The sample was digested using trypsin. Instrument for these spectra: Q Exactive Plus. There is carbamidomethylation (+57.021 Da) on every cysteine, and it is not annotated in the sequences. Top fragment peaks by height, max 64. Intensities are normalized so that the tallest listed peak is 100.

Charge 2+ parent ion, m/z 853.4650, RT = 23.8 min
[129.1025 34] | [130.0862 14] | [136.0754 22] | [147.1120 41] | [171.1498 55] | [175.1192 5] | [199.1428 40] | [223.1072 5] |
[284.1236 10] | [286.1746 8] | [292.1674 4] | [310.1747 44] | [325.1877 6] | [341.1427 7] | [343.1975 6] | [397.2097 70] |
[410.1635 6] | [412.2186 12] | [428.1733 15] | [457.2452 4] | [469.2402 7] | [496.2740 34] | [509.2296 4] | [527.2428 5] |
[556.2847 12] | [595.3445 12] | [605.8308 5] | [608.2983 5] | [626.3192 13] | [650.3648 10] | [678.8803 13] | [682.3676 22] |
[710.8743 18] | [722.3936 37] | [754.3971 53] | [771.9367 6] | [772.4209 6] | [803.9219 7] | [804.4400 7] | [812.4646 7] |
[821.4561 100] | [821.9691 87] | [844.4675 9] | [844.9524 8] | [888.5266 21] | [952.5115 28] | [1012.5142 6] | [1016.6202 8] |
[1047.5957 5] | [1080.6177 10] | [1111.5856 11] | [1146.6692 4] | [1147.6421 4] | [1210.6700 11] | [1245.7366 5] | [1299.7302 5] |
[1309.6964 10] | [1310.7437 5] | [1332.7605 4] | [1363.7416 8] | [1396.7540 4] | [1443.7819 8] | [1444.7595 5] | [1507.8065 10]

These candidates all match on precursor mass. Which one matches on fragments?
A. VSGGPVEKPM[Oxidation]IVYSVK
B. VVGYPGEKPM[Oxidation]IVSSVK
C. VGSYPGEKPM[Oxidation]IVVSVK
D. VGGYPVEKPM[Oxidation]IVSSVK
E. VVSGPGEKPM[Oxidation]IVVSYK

Candidate E. Totals of matched b and y ions: 12 for A, 5 for B, 6 for C, 2 for D and 23 for E.

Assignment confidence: secure
Peaks accounted for: {"y1-H2O+": 129.1025, "y1-NH3+": 130.0862, "immonium Y": 136.0754, "y1+": 147.1120, "a2+": 171.1498, "b2+": 199.1428, "internal-PGE": 284.1236, "b3+": 286.1746, "y2-H2O+": 292.1674, "y2+": 310.1747, "b4-H2O+": 325.1877, "internal-GPGE": 341.1427, "b4+": 343.1975, "y3+": 397.2097, "internal-PGEK": 412.2186, "internal-PM[Oxidation]IV": 457.2452, "y4+": 496.2740, "b11++": 556.2847, "y5+": 595.3445, "b12++": 605.8308, "b7-H2O+": 608.2983, "b7+": 626.3192, "y12-CH4SO++": 650.3648, "y13-CH4SO++": 678.8803, "y12++": 682.3676, "y13++": 710.8743, "b8+": 754.3971, "y15++": 803.9219, "precursor-H2O++": 844.4675, "precursor-NH3++": 844.9524, "y8+": 952.5115, "y9-CH4SO+": 1016.6202, "y9+": 1080.6177, "b11+": 1111.5856, "b12+": 1210.6700, "y12-CH4SO+": 1299.7302, "b13+": 1309.6964, "y12+": 1363.7416, "b14+": 1396.7540, "y14-CH4SO+": 1443.7819, "y14+": 1507.8065}